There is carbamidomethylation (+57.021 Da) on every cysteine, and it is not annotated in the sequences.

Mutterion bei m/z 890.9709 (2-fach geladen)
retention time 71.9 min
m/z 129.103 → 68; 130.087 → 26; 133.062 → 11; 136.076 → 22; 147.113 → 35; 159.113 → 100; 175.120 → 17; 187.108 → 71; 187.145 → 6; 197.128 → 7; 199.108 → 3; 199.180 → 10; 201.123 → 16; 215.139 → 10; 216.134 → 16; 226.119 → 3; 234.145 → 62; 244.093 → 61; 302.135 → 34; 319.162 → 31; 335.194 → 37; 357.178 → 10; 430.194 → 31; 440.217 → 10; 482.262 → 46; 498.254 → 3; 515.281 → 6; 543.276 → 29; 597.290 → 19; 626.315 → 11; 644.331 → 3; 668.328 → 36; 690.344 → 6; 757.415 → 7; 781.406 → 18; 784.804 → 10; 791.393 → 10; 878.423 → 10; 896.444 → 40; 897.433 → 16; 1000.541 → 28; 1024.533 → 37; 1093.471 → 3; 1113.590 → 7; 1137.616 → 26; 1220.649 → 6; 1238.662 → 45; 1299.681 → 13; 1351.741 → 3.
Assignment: SVDQLTLKDIADFTSK
Estimated probability: 0.99
Alternatives: n/a
Formula: C78H129N19O28
Calculated monoisotopic mass: 1779.9254 Da
Intensity explained: 84%
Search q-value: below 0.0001
Observed mass: 1779.927 Da
Peaks accounted for:
159.113,a2
187.108,b2
129.103,y1-18
234.145,y2
244.093,internal DQ
482.262,y4
1238.662,y11
896.444,y8
335.194,y3
1024.533,y9
668.328,y6
147.113,y1
302.135,b3
430.194,b4
543.276,b5
1000.541,b9
1137.616,y10
130.087,y1-17
597.290,y5
781.406,y7
216.134,y2-18
1299.681,b12
626.315,b6-18
878.423,y8-18
215.139,internal LT
357.178,internal DQL
757.415,b7
197.128,internal LT-18
187.145,internal LT-28
515.281,a5
1220.649,y11-18
1351.741,y12
644.331,b6

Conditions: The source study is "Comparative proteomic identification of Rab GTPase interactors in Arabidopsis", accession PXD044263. Sample from Arabidopsis thaliana. The sample: strain: Col-0; material: roots; treatment: naphthyl acetic acid; dose: 5 µM; time: 3 days after treatment (17 days growth); medium: 0.3x Murashige and Skoog, 1% sucrose, liquid; extract: anti-GFP co-immunoprecipitation of crosslinked microsomes. Proteolysis: trypsin. Analysis was carried out on Q Exactive.